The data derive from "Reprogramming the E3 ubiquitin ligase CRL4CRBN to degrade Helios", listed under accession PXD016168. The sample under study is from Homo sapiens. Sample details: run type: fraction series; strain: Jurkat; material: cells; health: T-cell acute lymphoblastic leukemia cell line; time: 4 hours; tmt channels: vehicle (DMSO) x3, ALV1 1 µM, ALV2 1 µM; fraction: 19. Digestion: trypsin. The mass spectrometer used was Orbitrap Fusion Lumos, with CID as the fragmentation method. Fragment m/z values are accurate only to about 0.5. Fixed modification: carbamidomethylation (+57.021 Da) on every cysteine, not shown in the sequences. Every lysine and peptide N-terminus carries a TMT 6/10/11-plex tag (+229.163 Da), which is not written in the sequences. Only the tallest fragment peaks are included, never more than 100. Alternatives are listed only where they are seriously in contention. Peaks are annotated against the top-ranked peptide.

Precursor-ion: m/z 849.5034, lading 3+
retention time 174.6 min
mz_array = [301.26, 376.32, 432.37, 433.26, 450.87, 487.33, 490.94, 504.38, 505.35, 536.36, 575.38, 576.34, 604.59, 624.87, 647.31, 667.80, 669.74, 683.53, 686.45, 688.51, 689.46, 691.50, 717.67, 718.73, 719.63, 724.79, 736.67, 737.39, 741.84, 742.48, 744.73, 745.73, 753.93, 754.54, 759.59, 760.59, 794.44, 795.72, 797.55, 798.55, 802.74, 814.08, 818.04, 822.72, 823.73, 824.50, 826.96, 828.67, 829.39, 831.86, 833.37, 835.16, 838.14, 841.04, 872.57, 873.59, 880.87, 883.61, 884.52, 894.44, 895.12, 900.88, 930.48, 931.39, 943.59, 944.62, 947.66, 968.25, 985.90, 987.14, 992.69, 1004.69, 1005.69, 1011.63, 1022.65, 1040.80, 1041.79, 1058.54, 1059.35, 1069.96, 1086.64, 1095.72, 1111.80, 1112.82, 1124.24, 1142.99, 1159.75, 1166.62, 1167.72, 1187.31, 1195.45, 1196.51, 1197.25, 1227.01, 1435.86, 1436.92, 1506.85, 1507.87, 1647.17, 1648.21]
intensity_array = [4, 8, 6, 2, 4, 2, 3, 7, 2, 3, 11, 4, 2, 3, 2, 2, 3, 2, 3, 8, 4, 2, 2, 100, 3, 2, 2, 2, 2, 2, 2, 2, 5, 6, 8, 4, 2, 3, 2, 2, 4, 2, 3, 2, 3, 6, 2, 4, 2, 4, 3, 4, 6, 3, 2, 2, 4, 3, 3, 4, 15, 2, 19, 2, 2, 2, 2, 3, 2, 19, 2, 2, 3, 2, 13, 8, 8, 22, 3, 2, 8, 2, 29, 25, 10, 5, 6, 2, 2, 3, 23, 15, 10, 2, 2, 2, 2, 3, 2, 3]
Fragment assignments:
y1 +K	376.32
y2 +Q	504.38
y3 +A	575.38
y4 +L	688.51
y5 +A	759.59
y8 +PAL	1040.80
y9 +A	1111.80
y14	1647.17
y18²⁺	1058.54
b1 +A	301.26
b2 +M	432.37
b6²⁺	450.87
b11	1435.86
b11²⁺	718.73
b12 +A	1506.85
b12²⁺	753.93
b13²⁺ +P	802.74
b14²⁺ +A	838.14
b16²⁺ +LA	930.48
y2-NH3	487.33
b6-NH3	883.61
b2 13C	433.26
y2 13C	505.35
y3 13C	576.34
y4 13C	689.46
y5 13C	760.59
y9 13C	1112.82
b11 13C	1436.92
Likeliest peptide: AMPNTRPPIIDAPALALAQK
Match confidence: 0.99
Modified residues: only the fixed ones; Mass error: +2.5 ppm; Share of listed intensity explained: 51%; Bonds covered: 12 of 19; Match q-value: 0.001; From protein: Multifunctional protein CAD (CAD, P27708); Position in protein: 1502-1521; Species: Homo sapiens; Measured neutral mass: 2545.488 Da; Residues whose order the peaks leave open: P3-R6, P7-D11